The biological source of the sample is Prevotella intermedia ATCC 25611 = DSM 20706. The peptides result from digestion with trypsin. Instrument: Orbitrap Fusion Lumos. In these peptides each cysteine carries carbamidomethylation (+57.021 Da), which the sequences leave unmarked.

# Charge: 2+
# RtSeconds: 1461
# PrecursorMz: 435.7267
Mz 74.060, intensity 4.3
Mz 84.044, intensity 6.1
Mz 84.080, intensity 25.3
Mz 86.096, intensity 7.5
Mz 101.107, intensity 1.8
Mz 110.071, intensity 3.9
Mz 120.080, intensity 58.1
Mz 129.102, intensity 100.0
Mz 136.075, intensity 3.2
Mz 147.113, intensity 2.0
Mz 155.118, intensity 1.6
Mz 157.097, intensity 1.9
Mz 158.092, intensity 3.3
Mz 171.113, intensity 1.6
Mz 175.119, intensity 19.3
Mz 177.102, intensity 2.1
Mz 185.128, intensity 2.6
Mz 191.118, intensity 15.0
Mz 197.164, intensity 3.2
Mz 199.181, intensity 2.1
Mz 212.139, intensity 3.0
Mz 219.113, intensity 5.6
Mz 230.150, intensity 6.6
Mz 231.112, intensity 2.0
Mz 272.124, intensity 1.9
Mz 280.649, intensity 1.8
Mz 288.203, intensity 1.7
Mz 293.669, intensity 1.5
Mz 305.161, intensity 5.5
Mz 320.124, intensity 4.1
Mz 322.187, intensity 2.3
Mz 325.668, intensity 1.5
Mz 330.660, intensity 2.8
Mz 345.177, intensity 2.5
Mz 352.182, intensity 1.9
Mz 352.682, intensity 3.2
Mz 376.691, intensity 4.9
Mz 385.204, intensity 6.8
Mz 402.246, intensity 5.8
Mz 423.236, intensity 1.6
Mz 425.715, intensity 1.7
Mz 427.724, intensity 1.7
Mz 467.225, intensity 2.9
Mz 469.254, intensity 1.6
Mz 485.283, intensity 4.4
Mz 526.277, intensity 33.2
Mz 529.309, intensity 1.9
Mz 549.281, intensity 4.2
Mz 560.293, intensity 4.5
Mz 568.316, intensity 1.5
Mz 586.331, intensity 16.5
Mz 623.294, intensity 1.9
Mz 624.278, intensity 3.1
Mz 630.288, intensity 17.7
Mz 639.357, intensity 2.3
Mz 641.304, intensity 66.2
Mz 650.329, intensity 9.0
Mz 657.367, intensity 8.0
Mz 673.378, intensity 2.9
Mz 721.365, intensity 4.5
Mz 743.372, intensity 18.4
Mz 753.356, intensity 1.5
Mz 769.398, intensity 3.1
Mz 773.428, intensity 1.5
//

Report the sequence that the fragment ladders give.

The precursor is at m/z 435.7267, its charge is 2+, and its neutral mass is 869.439 Da.

The y ladder begins at 19.018 (water plus a proton) and is read from the C-terminus:
y1 175.119: +156.101 = R
y2 322.187: +147.068 = F
y3 469.254: +147.067 = F
y4 526.277: +57.023 = G
y5 641.304: +115.027 = D
y6 769.398: +128.094 = K
Intact peptide (MH+) less the final y ion: 101.05 = T

We read the b series from the N-terminus, starting from a proton (1.007):
b2 230.150: +229.143 = possibly K + T
b3 345.177: +115.027 = D

The peptide comes out as TKDGFFR, calculated mass 869.440 Da.

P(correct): 99%
Peak annotations: y5 (641.304) | immonium F (120.080) | y4 (526.277) | immonium K-NH3 (84.080) | y1 (175.119) | y6^2 (385.204) | b2 (230.150) | y2-NH3 (305.161) | y6-NH3^2 (376.691) | a1 (74.060) | int. DGF (320.124) | y1-NH3 (158.092) | y6 (769.398) | y5-NH3 (624.278) | b2-H2O (212.139) | b3 (345.177) | y2 (322.187) | y5-H2O (623.294) | immonium K (101.107) | y3 (469.254)